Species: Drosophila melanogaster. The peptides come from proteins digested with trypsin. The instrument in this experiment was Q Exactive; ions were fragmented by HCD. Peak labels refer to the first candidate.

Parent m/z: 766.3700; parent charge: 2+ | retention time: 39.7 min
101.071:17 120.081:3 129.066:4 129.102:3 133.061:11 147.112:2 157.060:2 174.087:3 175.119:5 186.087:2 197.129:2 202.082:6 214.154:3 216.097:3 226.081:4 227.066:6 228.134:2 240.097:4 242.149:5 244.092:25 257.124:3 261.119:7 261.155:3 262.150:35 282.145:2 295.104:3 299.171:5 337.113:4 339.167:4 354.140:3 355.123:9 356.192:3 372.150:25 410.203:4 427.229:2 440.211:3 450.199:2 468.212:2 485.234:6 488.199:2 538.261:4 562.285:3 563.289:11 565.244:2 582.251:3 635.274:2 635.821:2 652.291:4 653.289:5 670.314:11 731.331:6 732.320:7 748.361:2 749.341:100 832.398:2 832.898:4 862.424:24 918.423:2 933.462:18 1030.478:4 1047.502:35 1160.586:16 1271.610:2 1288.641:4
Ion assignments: y1 +R = 175.119, y2 +S = 262.150, y6 = 652.291, y7 +P = 749.341, y8 +L = 862.424, y9 +A = 933.462, y10 +N = 1047.502, y11 +L = 1160.586, y12 +Q = 1288.641, b2 +DQ = 244.092, b3 +Q = 372.150, b4 +L = 485.234, b6 +NA = 670.314, y7-18 = 731.331, y7-17 = 732.320, y10-17 = 1030.478, y12-17 = 1271.610, y12-18(2+) = 635.821, b2-18 = 226.081, b2-17 = 227.066, b3-18 = 354.140, b3-17 = 355.123, b4-17 = 468.212, b5-17 = 582.251, b6-17 = 653.289, a2 = 216.097, NA internal = 186.087, QL-28 internal = 214.154, LN internal = 228.134, QL internal = 242.149, QQ internal = 257.124, LNA internal = 299.171, QLN internal = 356.192, QLNA internal = 427.229, PSSTD internal = 488.199, imm(Q) = 101.071
Shortlist: {"DQQLNALPSSTDSR": "99%"}
Mods: none; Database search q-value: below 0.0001; Protein: Protein spindle-F (spn-F, Q9V9Y9); Neutral mass: 1530.725 Da; Residues whose order the peaks leave open: D1-Q2, S9-D12